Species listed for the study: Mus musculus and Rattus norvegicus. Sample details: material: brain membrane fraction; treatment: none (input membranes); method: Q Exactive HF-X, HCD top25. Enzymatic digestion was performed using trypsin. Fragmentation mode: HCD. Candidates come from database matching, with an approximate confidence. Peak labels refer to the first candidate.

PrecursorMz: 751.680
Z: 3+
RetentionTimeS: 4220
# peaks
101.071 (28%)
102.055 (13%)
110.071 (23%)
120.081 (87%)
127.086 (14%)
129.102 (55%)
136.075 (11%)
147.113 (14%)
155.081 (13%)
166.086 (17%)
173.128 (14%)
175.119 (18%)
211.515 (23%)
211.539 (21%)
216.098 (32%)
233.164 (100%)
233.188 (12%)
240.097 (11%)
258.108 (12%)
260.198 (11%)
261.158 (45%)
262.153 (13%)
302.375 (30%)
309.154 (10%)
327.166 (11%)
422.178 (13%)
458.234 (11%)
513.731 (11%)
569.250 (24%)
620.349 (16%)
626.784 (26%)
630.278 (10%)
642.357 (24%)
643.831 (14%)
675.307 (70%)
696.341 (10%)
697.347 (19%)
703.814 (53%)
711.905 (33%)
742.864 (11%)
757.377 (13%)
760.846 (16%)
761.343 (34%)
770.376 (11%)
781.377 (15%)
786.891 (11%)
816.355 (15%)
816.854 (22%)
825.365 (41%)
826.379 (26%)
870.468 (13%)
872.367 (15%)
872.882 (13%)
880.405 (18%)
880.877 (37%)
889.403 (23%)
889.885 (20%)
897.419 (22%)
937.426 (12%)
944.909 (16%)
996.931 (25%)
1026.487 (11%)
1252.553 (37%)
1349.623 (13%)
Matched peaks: 175.119: y1+, 262.153: y2+, 422.178: y3+, 569.250: y4+, 697.347: y5+, 826.379: y6+, 897.419: y7+, 1026.487: y8+, 513.731: y8++, 1252.553: y10+, 626.784: y10++, 1349.623: y11+, 675.307: y11++, 703.814: y12++, 760.846: y13++, 825.365: y14++, 889.403: y15++, 996.931: y17++, 261.158: b2+, 880.405: y7-NH3+, 816.355: y14-H2O++, 816.854: y14-NH3++, 880.877: y15-NH3++, 944.909: y16-NH3++, 458.234: b4-H2O+, 233.164: a2+, 127.086: int(GP-CO), 155.081: int(GP), 216.098: int(SQ), 240.097: int(QE-H2O), 258.108: int(QE), 101.071: imm Q, 102.055: imm E, 120.081: imm F
Leading candidate: LFSQQENGPPEEAEKFC[+57.0215]SR
Est. probability: 0.99
Mods: carbamidomethylation on C17
Backbone bonds with an ion: 15 of 18
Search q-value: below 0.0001
Measured neutral mass: 2252.018 Da
Residues the ladder does not order: L1-F2, S3-Q4, P10-E11